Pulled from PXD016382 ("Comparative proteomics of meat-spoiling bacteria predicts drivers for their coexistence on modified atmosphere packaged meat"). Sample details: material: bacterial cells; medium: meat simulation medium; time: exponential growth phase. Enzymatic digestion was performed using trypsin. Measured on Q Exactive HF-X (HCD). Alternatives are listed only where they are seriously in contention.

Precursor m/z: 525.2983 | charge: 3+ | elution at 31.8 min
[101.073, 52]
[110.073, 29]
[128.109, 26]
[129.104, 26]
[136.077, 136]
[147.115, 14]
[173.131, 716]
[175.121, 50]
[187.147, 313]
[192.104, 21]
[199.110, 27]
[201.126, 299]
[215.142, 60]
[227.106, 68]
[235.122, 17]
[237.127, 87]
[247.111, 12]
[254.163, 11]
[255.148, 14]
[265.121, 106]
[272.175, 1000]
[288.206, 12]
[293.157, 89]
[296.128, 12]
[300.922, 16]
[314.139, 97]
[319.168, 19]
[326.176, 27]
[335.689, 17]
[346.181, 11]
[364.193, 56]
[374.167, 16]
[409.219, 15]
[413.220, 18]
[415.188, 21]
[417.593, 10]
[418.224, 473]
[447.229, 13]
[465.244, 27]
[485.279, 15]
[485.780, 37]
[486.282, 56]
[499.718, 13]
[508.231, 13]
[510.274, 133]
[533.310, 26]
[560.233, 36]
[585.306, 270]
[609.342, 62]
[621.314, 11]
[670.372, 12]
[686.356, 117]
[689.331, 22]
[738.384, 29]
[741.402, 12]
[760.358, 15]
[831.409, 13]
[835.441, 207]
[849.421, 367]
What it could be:
- AGHNQLIVAHGSTLR 90%
Modified residues: none
Formula: C67H112N24O20
Monoisotopic mass: 1572.8485 Da
Error: +15.6 ppm
Matched intensity: 4%
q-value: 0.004
Residues whose order the peaks leave open: A1-Q5, I7-V8, G11-T13
Ion assignments:
101.07: a2
110.07: immonium H
175.12: y1
288.21: y2
335.69: y6(2+)
508.23: b5
533.31: y5
621.31: b6
670.37: y6
741.40: y7
Probable second peptide in the scan: TIPEVPHEK, 2+, precursor 525.29. Ions: y1 147.12, b2 215.14, y3 413.22, y4 510.27, y5 609.34, y6 738.38, y7 835.44